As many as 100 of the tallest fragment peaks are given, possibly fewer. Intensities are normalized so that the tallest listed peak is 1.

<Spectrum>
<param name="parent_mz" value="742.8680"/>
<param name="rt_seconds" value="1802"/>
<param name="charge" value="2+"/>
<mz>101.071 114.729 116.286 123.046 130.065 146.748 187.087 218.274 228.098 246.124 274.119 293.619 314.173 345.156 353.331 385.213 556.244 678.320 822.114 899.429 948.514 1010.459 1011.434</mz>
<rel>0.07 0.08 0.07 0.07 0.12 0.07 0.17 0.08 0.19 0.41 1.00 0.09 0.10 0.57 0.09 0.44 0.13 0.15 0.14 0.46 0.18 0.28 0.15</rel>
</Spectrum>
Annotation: 101.071 (immonium Q) | 246.124 (a2) | 274.119 (b2) | 345.156 (b3) | 385.213 (y3) | 899.429 (y10) | 1010.459 (y11-NH3)
Possible identities:
#1 SWALQGGAGSGQHTK: 90%
Modifications: none
Chemical formula: C63H97N21O21
Theoretical neutral mass: 1483.7168 Da
Explained intensity: 63%
Backbone bonds with an ion: 4 of 14
Residues whose order the peaks leave open: S1-W2, L4-Q5, G6-Q12, H13-K15

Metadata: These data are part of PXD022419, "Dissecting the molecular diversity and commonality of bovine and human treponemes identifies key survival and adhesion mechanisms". Recorded for this sample: organism: Treponema pedis; material: cell pellet. Protein digestion was performed with trypsin. MS instrument: Q Exactive.